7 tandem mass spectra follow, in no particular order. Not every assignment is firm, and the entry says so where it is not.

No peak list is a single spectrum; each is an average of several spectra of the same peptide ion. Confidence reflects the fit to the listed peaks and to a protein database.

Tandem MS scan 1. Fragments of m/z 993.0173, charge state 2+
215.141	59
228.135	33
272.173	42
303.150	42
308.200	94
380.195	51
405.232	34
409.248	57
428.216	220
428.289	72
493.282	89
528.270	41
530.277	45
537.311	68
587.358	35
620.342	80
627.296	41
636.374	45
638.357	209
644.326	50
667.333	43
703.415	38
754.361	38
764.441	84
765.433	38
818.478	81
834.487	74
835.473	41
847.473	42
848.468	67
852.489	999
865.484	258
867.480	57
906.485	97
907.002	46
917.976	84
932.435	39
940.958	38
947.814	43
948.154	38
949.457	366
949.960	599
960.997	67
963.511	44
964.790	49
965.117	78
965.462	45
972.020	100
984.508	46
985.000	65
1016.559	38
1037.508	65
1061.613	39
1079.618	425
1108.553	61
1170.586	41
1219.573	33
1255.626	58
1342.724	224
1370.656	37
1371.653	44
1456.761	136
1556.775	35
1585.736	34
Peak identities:
y5: 587.358
y9: 1016.559
y12: 1342.724
y13: 1456.761
y16 2+: 906.485
parent-NH3 2+: 984.508
y16 2+ iso1: 907.002
parent-NH3 2+ iso1: 985.000
Proposed peptide: [+42.0106]-MKNINPTQTAAWQALQK
Reliability: favoured, 80%
Close rivals: MKNINPTQTAAWQALQK[+42.0106] - outside chance, 10%
Too few site-determining ions to place the modification firmly.

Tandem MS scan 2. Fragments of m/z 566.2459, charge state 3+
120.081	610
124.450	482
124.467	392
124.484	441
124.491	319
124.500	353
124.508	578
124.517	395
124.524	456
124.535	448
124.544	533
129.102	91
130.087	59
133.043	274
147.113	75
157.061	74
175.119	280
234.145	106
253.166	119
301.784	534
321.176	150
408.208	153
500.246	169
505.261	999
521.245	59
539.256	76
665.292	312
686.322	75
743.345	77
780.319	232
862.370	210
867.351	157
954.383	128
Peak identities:
y1: 147.113
y2: 234.145
y3: 321.176
y4: 408.208
y5: 505.261
y6: 665.292
y7: 780.319
y8: 867.351
y9: 954.383
b5: 539.256
b6: 686.322
b7: 743.345
y1-H2O: 129.102
y1-NH3: 130.087
b5-H2O: 521.245
imm F: 120.081
imm C(cam): 133.043
Proposed peptide: LSHSNFGSSDC[+57.0215]PSSSK
Reliability: secure, 99%

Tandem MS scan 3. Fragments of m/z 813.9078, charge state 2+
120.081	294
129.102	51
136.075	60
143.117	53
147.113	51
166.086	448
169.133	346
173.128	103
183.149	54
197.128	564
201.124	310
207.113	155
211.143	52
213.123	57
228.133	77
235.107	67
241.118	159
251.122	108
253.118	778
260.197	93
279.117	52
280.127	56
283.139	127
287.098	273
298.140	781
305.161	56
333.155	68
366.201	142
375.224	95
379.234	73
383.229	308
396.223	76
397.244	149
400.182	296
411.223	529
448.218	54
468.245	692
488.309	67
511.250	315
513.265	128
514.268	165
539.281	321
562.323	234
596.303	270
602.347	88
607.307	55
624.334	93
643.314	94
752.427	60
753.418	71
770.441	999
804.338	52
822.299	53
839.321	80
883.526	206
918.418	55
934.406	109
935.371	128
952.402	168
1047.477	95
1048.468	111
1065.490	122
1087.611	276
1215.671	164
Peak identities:
y1: 166.086
y2: 253.118
y3: 366.201
y5: 562.323
b2: 279.117
b7: 839.321
b8: 952.402
b9: 1065.490
y2-H2O: 235.107
b7-NH3: 822.299
b8-NH3: 935.371
b9-H2O: 1047.477
b9-NH3: 1048.468
a2: 251.122
internal-PVIS: 397.244
imm F: 120.081
Proposed peptide: MFSNTEELLPVISF
Reliability: secure, 99%

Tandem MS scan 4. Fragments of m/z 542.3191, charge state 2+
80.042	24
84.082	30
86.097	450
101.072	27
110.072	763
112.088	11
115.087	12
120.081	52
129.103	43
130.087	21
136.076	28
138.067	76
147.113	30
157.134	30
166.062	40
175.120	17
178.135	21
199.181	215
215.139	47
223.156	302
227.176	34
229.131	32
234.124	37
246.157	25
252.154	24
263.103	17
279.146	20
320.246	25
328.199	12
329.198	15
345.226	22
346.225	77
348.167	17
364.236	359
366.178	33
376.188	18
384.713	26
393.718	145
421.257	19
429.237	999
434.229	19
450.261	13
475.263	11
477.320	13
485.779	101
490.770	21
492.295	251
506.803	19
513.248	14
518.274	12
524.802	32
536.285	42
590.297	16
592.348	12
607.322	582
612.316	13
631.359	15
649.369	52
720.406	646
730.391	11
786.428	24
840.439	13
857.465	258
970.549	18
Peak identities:
y2: 246.157
y3: 345.226
y4: 492.295
y5: 607.322
y6: 720.406
y7: 857.465
y7 2+: 429.237
y8: 970.549
y8 2+: 485.779
b2: 227.176
b3: 364.236
b4: 477.320
b5: 592.348
y2-NH3: 229.131
y3-NH3: 328.199
y4-NH3: 475.263
y5-NH3: 590.297
y7-NH3: 840.439
b3-H2O: 346.225
a2: 199.181
internal-DF: 263.103
internal-HID: 366.178
internal-IDF: 376.188
internal-HIDF: 513.248
internal-DFVR: 518.274
imm L/I: 86.097
imm H: 110.072
imm R-NH3: 112.088
imm F: 120.081
Proposed peptide: LLHIDFVRA
Reliability: secure, 99%

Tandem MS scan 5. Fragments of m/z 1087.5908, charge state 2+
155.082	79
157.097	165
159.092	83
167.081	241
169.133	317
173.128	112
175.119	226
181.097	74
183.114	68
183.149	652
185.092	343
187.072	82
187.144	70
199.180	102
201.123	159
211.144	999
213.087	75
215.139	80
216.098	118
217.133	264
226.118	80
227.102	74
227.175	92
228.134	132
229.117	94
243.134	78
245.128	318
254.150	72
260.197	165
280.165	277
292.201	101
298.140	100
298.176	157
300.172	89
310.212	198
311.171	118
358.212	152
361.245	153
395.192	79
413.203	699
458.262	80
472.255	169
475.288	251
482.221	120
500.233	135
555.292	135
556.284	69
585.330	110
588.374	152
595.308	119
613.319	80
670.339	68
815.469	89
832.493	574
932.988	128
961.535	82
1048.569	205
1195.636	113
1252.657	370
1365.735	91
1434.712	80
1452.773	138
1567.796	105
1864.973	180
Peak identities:
y2: 260.197
y3: 361.245
y4: 475.288
y5: 588.374
y7: 832.493
y8: 961.535
y9: 1048.569
y10: 1195.636
y11: 1252.657
y12: 1365.735
y13: 1452.773
y14: 1567.796
y17: 1864.973
y17 2+: 932.988
b2: 211.144
b3: 310.212
y4-NH3: 458.262
y7-NH3: 815.469
b3-H2O: 292.201
a2: 183.149
internal-PS-CO: 157.097
internal-PS-H2O: 167.081
internal-SL-CO: 173.128
internal-SL-H2O: 183.114
internal-PS: 185.092
internal-TL-CO: 187.144
internal-SL: 201.123
internal-TL: 215.139
internal-NT: 216.098
internal-PF-CO: 217.133
internal-EP: 227.102
internal-LN: 228.134
internal-LD: 229.117
internal-PF: 245.128
internal-PSL-H2O: 280.165
internal-PSL: 298.176
internal-PFL: 358.212
internal-PSLD: 413.203
internal-PFLN: 472.255
internal-PSLDS: 500.233
internal-PSLDSL: 613.319
Proposed peptide: LPVPSLDSLGFSEPFLNTLK
Reliability: secure, 99%

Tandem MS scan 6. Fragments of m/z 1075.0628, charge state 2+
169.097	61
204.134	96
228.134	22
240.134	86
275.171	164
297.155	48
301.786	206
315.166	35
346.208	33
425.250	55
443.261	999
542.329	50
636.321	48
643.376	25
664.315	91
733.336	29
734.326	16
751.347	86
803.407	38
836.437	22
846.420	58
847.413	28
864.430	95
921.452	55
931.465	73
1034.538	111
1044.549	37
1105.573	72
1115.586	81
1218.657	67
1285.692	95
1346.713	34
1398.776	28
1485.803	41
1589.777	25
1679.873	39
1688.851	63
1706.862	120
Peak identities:
y2: 204.134
y3: 275.171
y4: 346.208
y5: 443.261
y6: 542.329
y7: 643.376
y8: 803.407
y10: 931.465
y11: 1044.549
y12: 1115.586
y14: 1285.692
y15: 1398.776
y16: 1485.803
y18: 1679.873
b2: 228.134
b6: 664.315
b7: 751.347
b8: 864.430
b9: 921.452
b10: 1034.538
b11: 1105.573
b12: 1218.657
b14: 1346.713
b17: 1706.862
b7-H2O: 733.336
b7-NH3: 734.326
b8-H2O: 846.420
b16-H2O: 1589.777
b17-H2O: 1688.851
a6: 636.321
a8: 836.437
internal-PA: 169.097
internal-PAA: 240.134
internal-PAAG: 297.155
b8-H2O iso1: 847.413
Proposed peptide: LNNQGHSIGIALGAC[+57.0215]TVPAAGK
Reliability: secure, 99%

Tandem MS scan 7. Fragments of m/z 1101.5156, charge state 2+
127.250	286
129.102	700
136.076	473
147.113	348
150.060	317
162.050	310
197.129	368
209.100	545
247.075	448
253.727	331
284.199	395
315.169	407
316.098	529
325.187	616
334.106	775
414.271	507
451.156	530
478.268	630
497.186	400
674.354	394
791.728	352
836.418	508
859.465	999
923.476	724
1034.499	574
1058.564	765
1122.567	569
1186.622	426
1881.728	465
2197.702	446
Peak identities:
y1: 147.113
y4: 478.268
y9: 923.476
y11: 1122.567
b2: 247.075
b3: 334.106
y1-H2O: 129.102
y4-CH4SO: 414.271
y9-CH4SO: 859.465
y10-NH3: 1034.499
y11-CH4SO: 1058.564
y12-CH4SO: 1186.622
b3-H2O: 316.098
imm Y: 136.076
Proposed peptide: MDSYVDQLQAQGGSMIM[+15.9949]LAK
Reliability: probable, 85%

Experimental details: Taxonomy: Escherichia coli. The method of fragmentation was HCD.